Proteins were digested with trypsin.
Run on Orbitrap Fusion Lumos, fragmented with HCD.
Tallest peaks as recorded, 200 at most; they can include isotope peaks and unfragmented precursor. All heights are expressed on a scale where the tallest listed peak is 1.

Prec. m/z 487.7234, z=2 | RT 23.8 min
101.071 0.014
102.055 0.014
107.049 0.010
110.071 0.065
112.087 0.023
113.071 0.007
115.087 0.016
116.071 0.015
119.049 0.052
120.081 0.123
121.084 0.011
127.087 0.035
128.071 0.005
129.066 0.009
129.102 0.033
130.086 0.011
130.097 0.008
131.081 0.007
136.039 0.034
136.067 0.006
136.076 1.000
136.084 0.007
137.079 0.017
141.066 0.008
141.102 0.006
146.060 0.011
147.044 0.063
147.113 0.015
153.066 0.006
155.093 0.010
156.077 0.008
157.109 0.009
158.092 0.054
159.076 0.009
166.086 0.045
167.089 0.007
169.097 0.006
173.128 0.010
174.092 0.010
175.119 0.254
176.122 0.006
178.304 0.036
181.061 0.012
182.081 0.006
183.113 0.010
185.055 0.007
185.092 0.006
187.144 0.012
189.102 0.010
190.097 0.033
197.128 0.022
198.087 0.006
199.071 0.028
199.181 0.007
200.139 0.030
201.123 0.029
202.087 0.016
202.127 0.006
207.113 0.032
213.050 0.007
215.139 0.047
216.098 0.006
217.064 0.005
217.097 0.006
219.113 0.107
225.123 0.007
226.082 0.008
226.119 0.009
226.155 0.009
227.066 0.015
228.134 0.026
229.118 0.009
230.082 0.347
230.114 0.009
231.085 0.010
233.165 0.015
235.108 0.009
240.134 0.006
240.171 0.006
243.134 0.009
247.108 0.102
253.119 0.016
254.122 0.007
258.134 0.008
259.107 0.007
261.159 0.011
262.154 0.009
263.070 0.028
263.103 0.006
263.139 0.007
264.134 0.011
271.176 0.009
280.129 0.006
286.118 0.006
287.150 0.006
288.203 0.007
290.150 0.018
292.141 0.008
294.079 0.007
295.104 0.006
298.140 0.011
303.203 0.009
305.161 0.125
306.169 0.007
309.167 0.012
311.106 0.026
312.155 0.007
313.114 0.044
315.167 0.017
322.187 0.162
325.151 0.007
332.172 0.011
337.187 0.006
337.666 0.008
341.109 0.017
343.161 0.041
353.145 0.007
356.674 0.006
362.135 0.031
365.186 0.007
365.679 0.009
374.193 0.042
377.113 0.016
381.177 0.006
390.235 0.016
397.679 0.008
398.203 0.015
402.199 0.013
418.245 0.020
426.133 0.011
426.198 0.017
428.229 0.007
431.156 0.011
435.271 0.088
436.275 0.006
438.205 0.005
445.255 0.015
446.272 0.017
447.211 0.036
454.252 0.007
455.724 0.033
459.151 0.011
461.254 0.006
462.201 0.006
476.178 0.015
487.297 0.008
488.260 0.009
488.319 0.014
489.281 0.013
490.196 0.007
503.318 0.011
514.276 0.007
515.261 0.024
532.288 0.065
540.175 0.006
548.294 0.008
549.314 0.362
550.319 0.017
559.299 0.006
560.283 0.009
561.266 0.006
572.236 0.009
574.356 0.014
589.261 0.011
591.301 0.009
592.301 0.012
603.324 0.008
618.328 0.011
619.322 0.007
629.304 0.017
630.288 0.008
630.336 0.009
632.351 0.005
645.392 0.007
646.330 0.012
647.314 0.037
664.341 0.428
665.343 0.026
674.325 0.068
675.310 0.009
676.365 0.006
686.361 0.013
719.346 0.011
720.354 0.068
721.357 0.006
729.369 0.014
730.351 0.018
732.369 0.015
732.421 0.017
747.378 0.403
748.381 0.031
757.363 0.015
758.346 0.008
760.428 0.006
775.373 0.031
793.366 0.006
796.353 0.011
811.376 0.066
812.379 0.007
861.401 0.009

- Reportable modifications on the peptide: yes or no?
  Yes, the peptide bears oxidation on M2.

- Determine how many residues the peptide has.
  A total of 7 residues.

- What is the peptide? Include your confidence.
  YM[Oxidation]DNIFR
Estimated confidence: 0.99

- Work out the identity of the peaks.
  imm R-NH3 at 112.09, imm F at 120.08, imm F isotope at 121.08, imm Y at 136.08, imm Y isotope at 137.08, y_1-H2O+ at 157.11, y_1-NH3+ at 158.09, y_1+ at 175.12, y_1+ isotope at 176.12, int NI-CO at 200.14, int NI at 228.13, int IF-CO at 233.17, b_2-CH4SO+ at 247.11, int IF at 261.16, int M[Oxidation]D at 263.07, y_2-NH3+ at 305.16, b_2+ at 311.11, y_2+ at 322.19, int DNI at 343.16, b_3-CH4SO+ at 362.14, int M[Oxidation]DN at 377.11, y_6-NH3++ at 397.68, y_3-NH3+ at 418.25, b_3+ at 426.13, y_3+ at 435.27, y_3+ isotope at 436.28, prec-CH4SO++ at 455.72, b_4-CH4SO+ at 476.18, int M[Oxidation]DNI at 490.20, y_4-NH3+ at 532.29, b_4+ at 540.18, y_4+ at 549.31, y_4+ isotope at 550.32, b_5-CH4SO+ at 589.26, y_5-H2O+ at 646.33, y_5-NH3+ at 647.31, y_5+ at 664.34, y_5+ isotope at 665.34, y_6-CH4SO+ at 747.38, y_6-CH4SO+ isotope at 748.38, y_6-H2O+ at 793.37, y_6+ at 811.38, y_6+ isotope at 812.38